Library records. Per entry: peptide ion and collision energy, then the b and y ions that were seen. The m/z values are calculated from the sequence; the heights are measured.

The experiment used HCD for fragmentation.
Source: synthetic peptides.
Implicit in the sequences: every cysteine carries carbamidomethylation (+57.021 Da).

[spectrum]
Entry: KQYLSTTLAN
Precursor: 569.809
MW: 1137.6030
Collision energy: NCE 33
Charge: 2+
# ProductMz	INTENSITY	annotation
133.061	100	y1
204.098	46	y2
257.161	4	b2
317.182	4	y3
411.721	1	b7^2
418.230	1	y4
420.224	5	b3
533.308	9	b4
620.340	4	b5
721.388	4	b6
822.436	21	b7
935.520	11	b8
1006.557	6	b9

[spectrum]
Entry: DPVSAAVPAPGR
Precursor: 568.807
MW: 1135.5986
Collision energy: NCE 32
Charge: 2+
# ProductMz	INTENSITY	annotation
175.119	3	y1
213.087	25	b2
312.155	25	b3
329.193	9	y3
399.187	10	b4
400.230	2	y4
470.225	7	b5
497.283	100	y5
541.262	27	b6
596.352	26	y6
640.330	8	b7
667.389	42	y7
738.426	30	y8
825.458	79	y9
924.526	12	y10

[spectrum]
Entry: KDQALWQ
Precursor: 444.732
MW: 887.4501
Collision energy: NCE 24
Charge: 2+
# ProductMz	INTENSITY	annotation
147.076	100	y1
244.129	6	b2
333.156	56	y2
371.698	9	b6^2
372.188	9	b3
443.225	12	b4
446.240	3	y3
517.277	3	y4
556.309	80	b5
742.388	80	b6

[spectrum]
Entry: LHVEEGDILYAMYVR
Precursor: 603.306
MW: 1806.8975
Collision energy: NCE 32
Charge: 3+
# ProductMz	INTENSITY	annotation
175.119	11	y1
251.150	12	b2
274.187	5	y2
284.649	1	y4^2
350.219	10	b3
390.680	2	b7^2
401.699	2	y6^2
437.251	21	y3
447.222	2	b8^2
479.261	6	b4
503.764	2	b9^2
568.291	49	y4
608.304	8	b5
639.328	76	y5
665.325	4	b6
780.352	71	b7
802.392	100	y6
893.436	68	b8
915.476	20	y7
1006.520	29	b9
1169.584	2	b10
1240.621	2	b11